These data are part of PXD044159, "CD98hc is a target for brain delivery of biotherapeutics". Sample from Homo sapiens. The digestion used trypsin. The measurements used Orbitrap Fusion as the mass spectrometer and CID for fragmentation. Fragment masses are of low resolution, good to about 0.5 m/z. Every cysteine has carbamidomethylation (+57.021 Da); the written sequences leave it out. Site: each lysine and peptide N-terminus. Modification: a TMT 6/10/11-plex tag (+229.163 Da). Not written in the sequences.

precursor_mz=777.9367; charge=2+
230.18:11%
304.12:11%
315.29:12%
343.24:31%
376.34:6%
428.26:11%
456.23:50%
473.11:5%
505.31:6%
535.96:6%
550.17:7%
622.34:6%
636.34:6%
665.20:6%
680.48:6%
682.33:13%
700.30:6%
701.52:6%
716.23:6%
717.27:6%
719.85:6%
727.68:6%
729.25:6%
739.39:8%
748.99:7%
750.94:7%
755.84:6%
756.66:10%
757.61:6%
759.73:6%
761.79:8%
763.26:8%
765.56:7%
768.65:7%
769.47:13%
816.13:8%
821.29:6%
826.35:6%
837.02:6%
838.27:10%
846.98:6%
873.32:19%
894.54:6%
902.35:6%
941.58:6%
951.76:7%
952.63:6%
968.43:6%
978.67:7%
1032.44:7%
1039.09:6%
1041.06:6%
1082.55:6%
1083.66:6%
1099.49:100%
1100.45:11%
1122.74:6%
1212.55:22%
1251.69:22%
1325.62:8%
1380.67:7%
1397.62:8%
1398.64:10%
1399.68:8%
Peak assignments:
  304.12 y2
  873.32 y8
  1099.49 y10
  550.17 y10^2
  1212.55 y11
  343.24 b1
  456.23 b2
  682.33 b4
  739.39 b5
  1122.74 b9
  1251.69 b10
  1380.67 b11
  700.30 y6-NH3
  315.29 a1
  428.26 a2
  1100.45 y10+i
Assignment: LIPEGVNGIEER [almost certain]
Mods: only the fixed ones
Calculated mass: 1553.8616 Da
Bonds covered: 7 of 11
Protein match: Dihydropyrimidinase-related protein 1 (CRMP1, Q14194)
Species: Homo sapiens
Precursor neutral mass: 1553.859 Da
Termini: one end was not made by the enzyme